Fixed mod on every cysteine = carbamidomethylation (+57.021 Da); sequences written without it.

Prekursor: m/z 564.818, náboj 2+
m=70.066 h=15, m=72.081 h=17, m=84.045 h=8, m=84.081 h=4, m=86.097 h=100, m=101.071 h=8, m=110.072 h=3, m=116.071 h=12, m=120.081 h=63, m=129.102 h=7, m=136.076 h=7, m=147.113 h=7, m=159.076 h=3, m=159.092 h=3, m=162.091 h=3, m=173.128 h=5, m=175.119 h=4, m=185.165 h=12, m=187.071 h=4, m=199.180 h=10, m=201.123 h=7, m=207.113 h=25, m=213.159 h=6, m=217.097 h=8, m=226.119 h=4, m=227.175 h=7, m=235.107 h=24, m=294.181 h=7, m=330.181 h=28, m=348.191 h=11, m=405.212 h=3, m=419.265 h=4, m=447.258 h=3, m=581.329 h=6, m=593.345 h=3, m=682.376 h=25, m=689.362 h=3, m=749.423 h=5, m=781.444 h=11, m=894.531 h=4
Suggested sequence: FSLVTSTVFK
Confidence: secure
Chemical formula: C54H85N11O15; Calculated monoisotopic mass: 1127.6227 Da; Matched intensity: 79%; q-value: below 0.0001; Protein: ubiquitinyl hydrolase 1 (CNAG_05650, J9W030); Residues: 1061-1070; Taxon: Cryptococcus neoformans; Measured neutral mass: 1127.621 Da
Ions assigned: 147.113 -> y1 +K, 294.181 -> y2 +F, 581.329 -> y5 +STV, 682.376 -> y6 +T, 781.444 -> y7 +V, 894.531 -> y8 +L, 235.107 -> b2 +FS, 348.191 -> b3 +L, 447.258 -> b4 +V, 129.102 -> y1-H2O, 217.097 -> b2-H2O, 330.181 -> b3-H2O, 207.113 -> a2, 419.265 -> a4, 173.128 -> internal SL-CO, 185.165 -> internal LV-CO, 201.123 -> internal SL, 213.159 -> internal LV, 72.081 -> imm V, 84.081 -> imm K-NH3, 86.097 -> imm L/I, 120.081 -> imm F

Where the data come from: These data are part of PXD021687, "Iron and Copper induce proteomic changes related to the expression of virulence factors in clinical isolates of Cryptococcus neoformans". The sample derives from Cryptococcus neoformans VNI. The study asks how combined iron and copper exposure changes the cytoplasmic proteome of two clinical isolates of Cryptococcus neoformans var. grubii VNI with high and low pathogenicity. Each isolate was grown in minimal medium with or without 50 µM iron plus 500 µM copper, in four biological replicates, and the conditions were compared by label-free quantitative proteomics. Experimental condition: strain: clinical isolate 2807 (VNI); material: cytoplasmic protein extract of yeast cells; medium: minimal medium. The proteins underwent trypsin digestion. These spectra were measured on Q Exactive HF.